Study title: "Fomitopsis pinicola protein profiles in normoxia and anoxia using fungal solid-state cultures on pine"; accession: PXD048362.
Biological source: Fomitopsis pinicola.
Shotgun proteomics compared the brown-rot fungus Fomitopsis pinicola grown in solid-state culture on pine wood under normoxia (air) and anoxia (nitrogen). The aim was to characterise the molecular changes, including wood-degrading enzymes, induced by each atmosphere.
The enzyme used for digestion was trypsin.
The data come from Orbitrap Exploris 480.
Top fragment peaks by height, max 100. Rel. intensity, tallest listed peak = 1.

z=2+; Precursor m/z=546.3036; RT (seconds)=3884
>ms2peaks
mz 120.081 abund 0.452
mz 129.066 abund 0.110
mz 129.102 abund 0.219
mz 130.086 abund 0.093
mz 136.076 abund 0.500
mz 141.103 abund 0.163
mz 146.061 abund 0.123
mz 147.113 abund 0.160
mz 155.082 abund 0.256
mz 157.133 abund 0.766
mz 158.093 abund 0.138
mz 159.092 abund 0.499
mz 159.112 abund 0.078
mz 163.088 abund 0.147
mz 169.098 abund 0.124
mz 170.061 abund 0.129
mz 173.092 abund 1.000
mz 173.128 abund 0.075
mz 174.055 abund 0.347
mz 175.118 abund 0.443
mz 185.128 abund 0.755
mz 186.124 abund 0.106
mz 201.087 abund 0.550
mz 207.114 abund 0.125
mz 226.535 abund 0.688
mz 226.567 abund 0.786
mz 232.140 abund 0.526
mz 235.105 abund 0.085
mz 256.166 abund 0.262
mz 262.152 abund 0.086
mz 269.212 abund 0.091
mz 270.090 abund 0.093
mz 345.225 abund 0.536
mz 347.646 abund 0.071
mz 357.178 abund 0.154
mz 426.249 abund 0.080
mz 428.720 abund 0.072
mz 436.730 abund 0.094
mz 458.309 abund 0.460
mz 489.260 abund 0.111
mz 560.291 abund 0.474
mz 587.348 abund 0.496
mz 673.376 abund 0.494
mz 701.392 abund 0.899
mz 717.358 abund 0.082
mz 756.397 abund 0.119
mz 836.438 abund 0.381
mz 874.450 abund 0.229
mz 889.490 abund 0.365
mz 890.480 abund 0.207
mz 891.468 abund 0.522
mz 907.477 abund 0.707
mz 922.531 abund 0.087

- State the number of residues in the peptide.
  Residue count: 9.

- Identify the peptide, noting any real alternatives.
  {"ALAYLAQWR": 0.99}

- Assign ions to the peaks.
  175.118: y1, 489.260: y3, 560.291: y4, 673.376: y5, 836.438: y6, 907.477: y7, 185.128: b2, 256.166: b3, 158.093: y1-NH3, 157.133: a2, 136.076: Y immonium, 159.092: W immonium

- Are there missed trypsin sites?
  No.

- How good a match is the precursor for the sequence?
  Theoretical m/z = 546.3035, thus error = +0.3 ppm.

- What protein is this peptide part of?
  Glucose-methanol-choline oxidoreductase N-terminal domain-containing protein (FOMPIDRAFT_158549, S8ER84, Fomitopsis schrenkii), residues 306 to 314.

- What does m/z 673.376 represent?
  You are looking at y5 at m/z 673.376, which corresponds to the last 5 residues (LAQWR), charge 1+.